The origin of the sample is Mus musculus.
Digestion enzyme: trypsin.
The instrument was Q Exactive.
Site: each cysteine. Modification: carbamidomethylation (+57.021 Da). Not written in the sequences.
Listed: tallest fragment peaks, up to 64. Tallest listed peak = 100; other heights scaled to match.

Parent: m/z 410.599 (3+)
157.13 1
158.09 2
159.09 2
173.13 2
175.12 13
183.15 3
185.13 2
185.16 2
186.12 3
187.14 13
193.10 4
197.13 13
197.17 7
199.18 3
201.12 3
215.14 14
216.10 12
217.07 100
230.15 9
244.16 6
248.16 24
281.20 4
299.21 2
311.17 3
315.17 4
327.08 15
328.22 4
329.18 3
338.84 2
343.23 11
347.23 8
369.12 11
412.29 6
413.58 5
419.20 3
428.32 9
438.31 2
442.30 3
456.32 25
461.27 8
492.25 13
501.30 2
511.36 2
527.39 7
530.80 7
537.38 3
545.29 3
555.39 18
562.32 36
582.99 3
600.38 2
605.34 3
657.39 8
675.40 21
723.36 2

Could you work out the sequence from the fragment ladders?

At charge 3+, a precursor m/z of 410.599 gives a neutral mass of 1228.775 Da.

Beginning at water plus a proton (19.018), read the y ions from the C-terminus:
y2 248.16: +229.14 = perhaps K + T (order unknown)
y3 347.23: +99.07 = V
y4 461.27: +114.04 = N
y5 562.32: +101.05 = T
y6 675.40: +113.08 = L/I
Going from the last y ion to the whole peptide (MH+): 554.38 = a stretch that the mass alone does not identify

b ions in order from the N-terminus, measured from a proton (1.007):
b2 230.15: +229.14 = perhaps K + T (order unknown)
b3 343.23: +113.08 = L/I
b4 456.32: +113.09 = L/I
b5 555.39: +99.07 = V

Reading, N- to C-terminus: <gap 229.14>LLVLTNV<gap 229.14> (unresolved stretches are given as masses). L is written for L/I.

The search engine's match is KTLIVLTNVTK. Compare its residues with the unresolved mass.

- KT: calculated 229.143, observed 229.14
- TK: calculated 229.143, observed 229.14
The whole peptide comes to 1228.775 Da, against 1228.775 measured.

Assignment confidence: almost certain, 99%
Identified fragments: y_2 (248.16), y_3 (347.23), y_4 (461.27), y_5 (562.32), y_6 (675.40), b_2 (230.15), b_3 (343.23), b_4 (456.32), b_5 (555.39), y_5-17 (545.29), y_6-18 (657.39), b_4-18 (438.31), b_5-18 (537.38), a_4 (428.32), a_5 (527.39), internal LTN-18 (311.17), internal TNV (315.17), internal TLI (328.22), internal LTN (329.18)